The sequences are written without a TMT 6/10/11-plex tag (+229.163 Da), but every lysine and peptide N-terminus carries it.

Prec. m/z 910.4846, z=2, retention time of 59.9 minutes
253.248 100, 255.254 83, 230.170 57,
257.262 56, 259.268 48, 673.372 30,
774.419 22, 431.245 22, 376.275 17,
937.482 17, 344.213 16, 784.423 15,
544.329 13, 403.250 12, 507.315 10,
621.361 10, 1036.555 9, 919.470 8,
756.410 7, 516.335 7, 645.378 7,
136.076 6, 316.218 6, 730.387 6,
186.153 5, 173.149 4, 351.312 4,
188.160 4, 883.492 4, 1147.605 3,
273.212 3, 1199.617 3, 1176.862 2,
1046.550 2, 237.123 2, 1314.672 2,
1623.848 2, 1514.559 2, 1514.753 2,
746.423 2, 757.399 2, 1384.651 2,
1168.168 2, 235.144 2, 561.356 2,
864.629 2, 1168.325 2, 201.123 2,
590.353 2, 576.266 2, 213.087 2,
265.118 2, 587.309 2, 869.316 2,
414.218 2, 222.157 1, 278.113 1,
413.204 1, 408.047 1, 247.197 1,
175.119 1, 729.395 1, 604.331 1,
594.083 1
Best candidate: NSLETYVYNMK (confident)
Formula: C76[13C]8H132N16[15N]2O24S
Monoisotopic mass: 1818.9592 Da
Error: -2.5 ppm
Explained intensity: 46%
Cleavages seen: 10 of 10
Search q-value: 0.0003
Residues whose order the peaks leave open: none
Assignments: intact tag at 230.170, b4 at 673.372, b5 at 774.419, b2 at 431.245, y1 at 376.275, b6 at 937.482, b1 at 344.213, y4 at 784.423, b3 at 544.329, a2 at 403.250, y2 at 507.315, y3 at 621.361, b7 at 1036.555, b6-H2O at 919.470, b5-H2O at 756.410, a3 at 516.335, a4 at 645.378, Imm-Y at 136.076, a1 at 316.218, y5 at 883.492, y7 at 1147.605, b8 at 1199.617, y6 at 1046.550, a5 at 746.423, b5-NH3 at 757.399, b2-NH3 at 414.218, y3-NH3 at 604.331

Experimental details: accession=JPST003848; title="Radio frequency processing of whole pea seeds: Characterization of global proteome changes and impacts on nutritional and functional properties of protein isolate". Origin (species): Lathyrus oleraceus subsp. oleraceus. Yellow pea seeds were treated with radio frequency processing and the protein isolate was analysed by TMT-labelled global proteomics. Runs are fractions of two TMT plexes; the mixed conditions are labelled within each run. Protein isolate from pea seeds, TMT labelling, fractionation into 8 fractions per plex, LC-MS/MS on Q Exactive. The sample: material: seed protein isolate. Proteolytic enzyme: trypsin. These spectra were measured on Q Exactive.